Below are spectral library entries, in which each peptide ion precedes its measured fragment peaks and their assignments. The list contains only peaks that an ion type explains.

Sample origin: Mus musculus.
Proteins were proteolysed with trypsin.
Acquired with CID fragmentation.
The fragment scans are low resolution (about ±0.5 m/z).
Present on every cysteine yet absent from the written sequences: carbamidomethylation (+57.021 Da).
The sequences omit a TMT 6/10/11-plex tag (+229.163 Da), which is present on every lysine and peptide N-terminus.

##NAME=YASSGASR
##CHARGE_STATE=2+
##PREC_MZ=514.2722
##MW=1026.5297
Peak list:
175.07, 12 <y1>
245.11, 9 <y2-NH3>
365.16, 8 <a1>
393.11, 22 <b1>
436.27, 6 <a2>
464.21, 17 <b2>
505.27, 100 <precursor-H2O²⁺>
551.34, 7 <b3>
564.05, 14 <y6>
634.92, 86 <y7>
636.10, 6 <y7 13C>
638.14, 8 <b4>
695.13, 15 <b5>
766.07, 42 <b6>
767.09, 11 <b6 13C>
853.17, 33 <b7>
Conf.: near certain